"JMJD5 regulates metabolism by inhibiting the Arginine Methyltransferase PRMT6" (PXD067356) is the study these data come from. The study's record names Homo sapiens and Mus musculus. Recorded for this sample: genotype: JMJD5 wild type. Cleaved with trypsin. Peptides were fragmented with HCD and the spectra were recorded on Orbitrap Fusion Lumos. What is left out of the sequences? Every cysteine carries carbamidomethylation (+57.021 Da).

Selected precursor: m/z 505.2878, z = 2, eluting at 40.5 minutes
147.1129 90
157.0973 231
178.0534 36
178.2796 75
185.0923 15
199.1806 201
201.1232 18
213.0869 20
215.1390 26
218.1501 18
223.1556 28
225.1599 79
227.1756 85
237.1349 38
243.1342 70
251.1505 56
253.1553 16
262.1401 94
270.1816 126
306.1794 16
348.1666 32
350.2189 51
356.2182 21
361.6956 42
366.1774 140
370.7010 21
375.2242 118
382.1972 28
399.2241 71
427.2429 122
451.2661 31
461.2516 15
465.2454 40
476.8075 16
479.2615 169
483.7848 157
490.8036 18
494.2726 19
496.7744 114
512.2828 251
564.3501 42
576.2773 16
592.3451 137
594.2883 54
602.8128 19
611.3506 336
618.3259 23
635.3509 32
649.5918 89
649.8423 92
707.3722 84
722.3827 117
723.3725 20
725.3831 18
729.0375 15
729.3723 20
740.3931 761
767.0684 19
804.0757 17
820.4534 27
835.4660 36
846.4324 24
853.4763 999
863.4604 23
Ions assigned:
- 853.4763: y7
- 740.3931: y6
- 611.3506: y5
- 512.2828: y4
- 157.0973: b1
- 479.2615: LEVH internal
- 366.1774: EVH internal
- 270.1816: b2
- 427.2429: y7++
- 375.2242: y3
- 722.3827: y6-H2O
- 496.7744: precursor-NH3++
- 262.1401: y2
- 147.1129: y1
- 399.2241: b3
- 243.1342: LE internal
- 251.1505: HI internal
- 350.2189: VHI internal
- 361.6956: y6-H2O++
- 465.2454: VHID internal
- 237.1349: VH internal
- 835.4660: y7-H2O
- 348.1666: EVH-H2O internal
- 635.3509: b5
- 223.1556: HI-CO internal
- 215.1390: LE-CO internal
- 863.4604: b7
- 370.7010: y6++
- 723.3725: y6-NH3
- 494.2726: y4-H2O
- 306.1794: y5++
Proposed peptide: [Carbamyl]-ILEVHIDK
Assignment confidence: moderate
Precursor neutral mass: 1008.561 Da